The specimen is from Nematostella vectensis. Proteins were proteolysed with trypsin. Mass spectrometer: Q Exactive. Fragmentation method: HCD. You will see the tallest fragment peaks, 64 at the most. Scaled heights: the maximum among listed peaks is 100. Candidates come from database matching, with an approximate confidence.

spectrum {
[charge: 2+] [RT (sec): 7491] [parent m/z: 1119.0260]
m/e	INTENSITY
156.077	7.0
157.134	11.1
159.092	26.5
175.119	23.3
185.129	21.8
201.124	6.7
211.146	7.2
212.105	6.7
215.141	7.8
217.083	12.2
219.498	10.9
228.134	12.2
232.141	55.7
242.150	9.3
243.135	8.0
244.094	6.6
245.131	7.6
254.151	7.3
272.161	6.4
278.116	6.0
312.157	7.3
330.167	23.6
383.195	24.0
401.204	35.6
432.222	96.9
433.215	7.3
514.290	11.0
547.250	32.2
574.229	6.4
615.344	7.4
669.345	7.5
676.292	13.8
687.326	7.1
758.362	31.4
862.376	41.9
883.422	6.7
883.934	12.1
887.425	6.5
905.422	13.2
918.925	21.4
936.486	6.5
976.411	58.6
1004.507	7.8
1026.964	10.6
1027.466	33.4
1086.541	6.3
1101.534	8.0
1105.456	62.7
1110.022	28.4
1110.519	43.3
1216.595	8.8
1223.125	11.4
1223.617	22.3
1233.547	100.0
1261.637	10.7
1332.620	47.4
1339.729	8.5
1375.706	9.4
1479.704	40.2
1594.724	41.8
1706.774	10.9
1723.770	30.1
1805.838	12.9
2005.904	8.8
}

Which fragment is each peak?
175.12 y1, 232.14 y2, 432.22 y4, 547.25 y5, 676.29 y6, 862.38 y7, 976.41 y8, 1105.46 y9, 1233.55 y10, 1332.62 y11, 1479.70 y12, 1594.72 y13, 1723.77 y14, 918.93 y15²⁺, 1026.96 y17²⁺, 185.13 b2, 272.16 b3, 401.20 b4, 514.29 b5, 758.36 b7, 905.42 b8, 1004.51 b9, 1261.64 b11, 1805.84 b15, 2005.90 b17, 254.15 b3-H2O, 383.20 b4-H2O, 887.43 b8-H2O, 157.13 a2, 1110.02 precursor-H2O²⁺, 1110.52 precursor-NH3²⁺, 201.12 int. LS, 215.14 int. EL-CO, 217.08 int. SE, 243.14 int. EL, 244.09 int. EN, 312.16 int. LSE-H2O, 330.17 int. LSE, 159.09 imm. W

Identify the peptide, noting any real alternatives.
ALSELEDFVKENWEDAEGR
Assignment confidence: 99%

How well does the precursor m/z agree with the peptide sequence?
The deviation from the calculated m/z of 1119.0215 is +4.0 ppm.

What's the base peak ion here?
The signal at m/z 1233.547 is annotated y10: the last 10 residues (KENWEDAEGR), charge 1+.